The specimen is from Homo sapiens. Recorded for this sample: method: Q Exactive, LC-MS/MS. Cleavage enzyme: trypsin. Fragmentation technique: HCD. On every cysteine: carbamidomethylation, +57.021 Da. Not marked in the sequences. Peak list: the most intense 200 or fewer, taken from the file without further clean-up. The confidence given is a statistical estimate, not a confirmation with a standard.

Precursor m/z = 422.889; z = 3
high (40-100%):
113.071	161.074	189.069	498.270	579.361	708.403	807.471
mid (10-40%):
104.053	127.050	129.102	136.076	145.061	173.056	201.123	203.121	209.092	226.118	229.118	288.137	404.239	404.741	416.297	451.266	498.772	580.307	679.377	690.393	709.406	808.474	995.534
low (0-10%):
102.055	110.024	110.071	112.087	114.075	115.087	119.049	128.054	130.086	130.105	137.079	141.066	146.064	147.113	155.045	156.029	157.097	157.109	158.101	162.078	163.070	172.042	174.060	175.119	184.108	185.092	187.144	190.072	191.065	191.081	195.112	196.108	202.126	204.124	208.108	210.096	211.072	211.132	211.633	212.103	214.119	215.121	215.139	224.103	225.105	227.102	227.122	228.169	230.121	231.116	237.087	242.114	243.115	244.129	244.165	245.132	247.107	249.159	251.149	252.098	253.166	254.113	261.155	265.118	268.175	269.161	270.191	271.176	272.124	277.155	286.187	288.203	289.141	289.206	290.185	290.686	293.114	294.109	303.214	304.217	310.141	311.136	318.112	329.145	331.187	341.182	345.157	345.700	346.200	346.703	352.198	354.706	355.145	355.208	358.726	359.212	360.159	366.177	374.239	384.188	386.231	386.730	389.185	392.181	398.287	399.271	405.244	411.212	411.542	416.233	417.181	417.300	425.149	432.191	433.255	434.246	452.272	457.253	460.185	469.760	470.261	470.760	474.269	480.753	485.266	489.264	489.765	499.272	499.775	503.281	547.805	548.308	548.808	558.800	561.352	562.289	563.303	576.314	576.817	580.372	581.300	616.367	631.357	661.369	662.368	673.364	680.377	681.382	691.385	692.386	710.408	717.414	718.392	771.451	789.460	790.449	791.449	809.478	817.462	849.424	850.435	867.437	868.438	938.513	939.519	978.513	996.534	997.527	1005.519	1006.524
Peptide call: DGVGMVEYLRK 0.99
Mods: none
Monoisotopic mass: 1265.6438 Da
Matched intensity: 72%
Cleavages seen: 10 of 10
Source protein: Serine/arginine-rich splicing factor 9 (SRSF9, Q13242)
Position in protein: 145-155
Protein's organism: Homo sapiens
Residues the ladder does not order: none
Labelled peaks:
147.113	y1
303.214	y2
416.297	y3
579.361	y4
290.185	y4++
708.403	y5
354.706	y5++
807.471	y6
404.239	y6++
938.513	y7
469.760	y7++
995.534	y8
498.270	y8++
547.805	y9++
576.314	y10++
173.056	b2
272.124	b3
329.145	b4
460.185	b5
129.102	y1-H2O
130.086	y1-NH3
286.187	y2-NH3
398.287	y3-H2O
399.271	y3-NH3
561.352	y4-H2O
690.393	y5-H2O
345.700	y5-H2O++
789.460	y6-H2O
790.449	y6-NH3
978.513	y8-NH3
489.264	y8-H2O++
155.045	b2-H2O
254.113	b3-H2O
311.136	b4-H2O
145.061	a2
244.129	a3
432.191	a5
157.097	int(GV)
161.074	int(GM-CO)
189.069	int(GM)
201.123	int(VE-CO)
203.121	int(MV-CO)
214.119	int(GVG)
229.118	int(VE)
231.116	int(MV)
249.159	int(YL-CO)
265.118	int(EY-CO)
270.191	int(LR)
277.155	int(YL)
288.137	int(VGM)
293.114	int(EY)
345.157	int(GVGM)
360.159	int(MVE)
392.181	int(VEY)
417.181	int(GMVE)
433.255	int(YLR)
102.055	imm E
104.053	imm M
112.087	imm R-NH3
136.076	imm Y
130.105	y1-H2O 13C
137.079	imm Y 13C
146.064	a2 13C
162.078	int(GM-CO) 13C
174.060	b2 13C
190.072	int(GM) 13C
202.126	int(VE-CO) 13C
204.124	int(MV-CO) 13C
215.121	int(GVG) 13C
230.121	int(VE) 13C
245.132	a3 13C
289.141	int(VGM) 13C
290.686	y4++ 13C
304.217	y2 13C
346.200	y5-H2O++ 13C
346.703	y5-H2O++ 13C2
355.208	y5++ 13C
404.741	y6++ 13C
405.244	y6++ 13C2
417.300	y3 13C
470.261	y7++ 13C
470.760	y7++ 13C2
489.765	y8-H2O++ 13C
498.772	y8++ 13C
499.272	y8++ 13C2
499.775	y8++ 13C3
548.308	y9++ 13C
548.808	y9++ 13C2
576.817	y10++ 13C
709.406	y5 13C
710.408	y5 13C2
791.449	y6-NH3 13C
808.474	y6 13C
809.478	y6 13C2
939.519	y7 13C
996.534	y8 13C